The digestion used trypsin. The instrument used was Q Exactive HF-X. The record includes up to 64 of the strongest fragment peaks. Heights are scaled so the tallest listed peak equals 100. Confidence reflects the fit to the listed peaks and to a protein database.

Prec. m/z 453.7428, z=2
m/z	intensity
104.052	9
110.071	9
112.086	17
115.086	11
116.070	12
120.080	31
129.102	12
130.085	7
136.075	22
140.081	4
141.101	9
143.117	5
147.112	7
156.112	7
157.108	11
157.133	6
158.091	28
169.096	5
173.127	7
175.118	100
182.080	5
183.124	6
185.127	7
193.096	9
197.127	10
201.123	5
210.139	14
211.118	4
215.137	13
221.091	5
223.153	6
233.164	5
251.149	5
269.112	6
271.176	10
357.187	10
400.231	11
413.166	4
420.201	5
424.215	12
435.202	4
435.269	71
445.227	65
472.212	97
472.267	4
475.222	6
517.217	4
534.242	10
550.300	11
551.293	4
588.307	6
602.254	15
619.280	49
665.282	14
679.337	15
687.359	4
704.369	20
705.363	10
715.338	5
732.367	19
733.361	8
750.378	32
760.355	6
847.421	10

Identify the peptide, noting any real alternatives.
RAEDFLR [0.99]

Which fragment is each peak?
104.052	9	?
110.071	9	?
112.086	17	immonium R-NH3
115.086	11	?
116.070	12	?
120.080	31	immonium F
129.102	12	?
130.085	7	?
136.075	22	?
140.081	4	?
141.101	9	?
143.117	5	?
147.112	7	?
156.112	7	?
157.108	11	y1-H2O
157.133	6	?
158.091	28	y1-NH3
169.096	5	?
173.127	7	?
175.118	100	y1
182.080	5	?
183.124	6	?
185.127	7	?
193.096	9	?
197.127	10	?
201.123	5	?
210.139	14	?
211.118	4	b2-NH3
215.137	13	?
221.091	5	?
223.153	6	?
233.164	5	?
251.149	5	?
269.112	6	?
271.176	10	y2-NH3
357.187	10	b3
400.231	11	?
413.166	4	?
420.201	5	?
424.215	12	?
435.202	4	?
435.269	71	y3
445.227	65	prec-NH3(2+)
472.212	97	b4
472.267	4	?
475.222	6	?
517.217	4	?
534.242	10	?
550.300	11	y4
551.293	4	?
588.307	6	?
602.254	15	b5-NH3
619.280	49	b5
665.282	14	?
679.337	15	y5
687.359	4	?
704.369	20	a6
705.363	10	?
715.338	5	b6-NH3
732.367	19	b6
733.361	8	?
750.378	32	y6
760.355	6	?
847.421	10	?